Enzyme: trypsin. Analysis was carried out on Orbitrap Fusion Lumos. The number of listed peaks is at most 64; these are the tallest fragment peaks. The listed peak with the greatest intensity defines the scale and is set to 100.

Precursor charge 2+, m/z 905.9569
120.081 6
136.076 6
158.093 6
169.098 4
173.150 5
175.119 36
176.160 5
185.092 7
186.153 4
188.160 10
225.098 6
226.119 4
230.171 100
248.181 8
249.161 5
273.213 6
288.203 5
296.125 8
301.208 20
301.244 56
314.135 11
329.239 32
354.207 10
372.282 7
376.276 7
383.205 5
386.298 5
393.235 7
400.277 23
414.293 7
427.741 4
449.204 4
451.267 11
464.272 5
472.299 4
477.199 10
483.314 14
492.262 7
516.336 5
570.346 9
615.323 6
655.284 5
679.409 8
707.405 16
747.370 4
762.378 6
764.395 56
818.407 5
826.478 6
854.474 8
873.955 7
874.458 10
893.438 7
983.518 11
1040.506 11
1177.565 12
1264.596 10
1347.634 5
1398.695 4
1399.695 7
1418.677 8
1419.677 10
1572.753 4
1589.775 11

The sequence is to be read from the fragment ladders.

Converting the precursor at m/z 905.9569 (2+) to neutral mass gives 1809.899 Da.

Start at 19.018 (water plus a proton) and follow the y series from the C-terminus:
y1 175.119: +156.101 = R
y2 288.203: +113.084 = L/I
y3 451.267: +163.064 = Y
y? 764.395: +313.128 = unidentified residues
y? 893.438: +129.043 = E
y? 1040.506: +147.068 = F
y? 1177.565: +137.059 = H
y? 1264.596: +87.031 = S
Remainder from the last y ion to MH+: 546.31 = unidentified residues

b ladder as read from the N-terminus, with a proton (1.007) as the base:
b1 329.239: +328.232 = V with the terminal +229.16
b2 400.277: +71.038 = A

The complement of y 1264.596 lies 147.04 from b 400.277: M(+15.99)

So far the sequence reads [+229.1629]-VAM[+15.9949]SHFE[gap 313.128]YLR, with masses in place of the unread parts. I and L are not distinguished.

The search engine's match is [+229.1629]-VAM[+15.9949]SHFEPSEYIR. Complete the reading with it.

PSE weighs 313.127, for the gap of 313.128.
Total: 1809.892 Da calculated, 1809.899 Da from the precursor.

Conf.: almost certain, 99%
Labelled peaks: 120.081 F immonium | 136.076 Y immonium | 158.093 y1-NH3 | 175.119 y1 | 230.171 cleaved tag | 288.203 y2 | 296.125 int EPS-H2O | 301.244 a1 | 314.135 int EPS | 329.239 b1 | 372.282 a2 | 400.277 b2 | 451.267 y3 | 477.199 int PSEY | 483.314 b3-CH4SO | 570.346 b4-CH4SO | 707.405 b5-CH4SO | 747.370 y6-NH3 | 764.395 y6 | 854.474 b6-CH4SO | 873.955 p-CH4SO++ | 874.458 p-CH4SO++ M+1 | 893.438 y7 | 983.518 b7-CH4SO | 1040.506 y8 | 1177.565 y9 | 1264.596 y10 | 1347.634 y11-CH4SO | 1418.677 y12-CH4SO | 1419.677 y12-CH4SO M+1